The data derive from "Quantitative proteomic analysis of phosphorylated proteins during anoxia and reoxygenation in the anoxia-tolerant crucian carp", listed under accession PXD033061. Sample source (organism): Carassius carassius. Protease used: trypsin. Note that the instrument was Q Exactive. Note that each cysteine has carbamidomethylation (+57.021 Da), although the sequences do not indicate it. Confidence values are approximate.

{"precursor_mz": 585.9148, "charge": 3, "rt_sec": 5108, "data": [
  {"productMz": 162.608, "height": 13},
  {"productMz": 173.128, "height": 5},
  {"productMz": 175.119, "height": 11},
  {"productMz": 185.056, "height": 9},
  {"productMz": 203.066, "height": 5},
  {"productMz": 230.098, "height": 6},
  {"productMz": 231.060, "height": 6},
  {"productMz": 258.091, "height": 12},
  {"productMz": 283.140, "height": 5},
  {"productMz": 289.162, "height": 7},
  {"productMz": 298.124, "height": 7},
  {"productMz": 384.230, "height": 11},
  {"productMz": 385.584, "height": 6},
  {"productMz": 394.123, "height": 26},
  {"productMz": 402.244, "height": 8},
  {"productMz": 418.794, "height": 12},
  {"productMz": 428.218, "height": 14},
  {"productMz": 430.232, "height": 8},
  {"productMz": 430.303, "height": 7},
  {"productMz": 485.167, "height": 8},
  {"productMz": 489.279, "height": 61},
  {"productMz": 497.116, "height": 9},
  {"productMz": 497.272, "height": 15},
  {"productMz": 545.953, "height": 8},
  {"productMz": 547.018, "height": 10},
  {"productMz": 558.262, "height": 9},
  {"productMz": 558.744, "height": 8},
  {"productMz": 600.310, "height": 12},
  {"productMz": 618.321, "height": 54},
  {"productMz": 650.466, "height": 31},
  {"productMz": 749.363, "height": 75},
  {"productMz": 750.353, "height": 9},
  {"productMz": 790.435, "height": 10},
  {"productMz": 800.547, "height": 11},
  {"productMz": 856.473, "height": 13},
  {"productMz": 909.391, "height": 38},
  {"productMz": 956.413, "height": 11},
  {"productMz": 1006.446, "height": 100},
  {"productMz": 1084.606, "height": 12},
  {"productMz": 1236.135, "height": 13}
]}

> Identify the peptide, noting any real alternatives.
1) DDYLDQPCMESINR	very strong, 99%

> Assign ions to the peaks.
- 175.119: y1
- 203.066: a2
- 230.098: int(PC-CO)
- 231.060: b2
- 258.091: int(PC)
- 289.162: y2
- 394.123: b3
- 402.244: y3
- 489.279: y4
- 600.310: y5-H2O
- 618.321: y5
- 749.363: y6
- 909.391: y7
- 1006.446: y8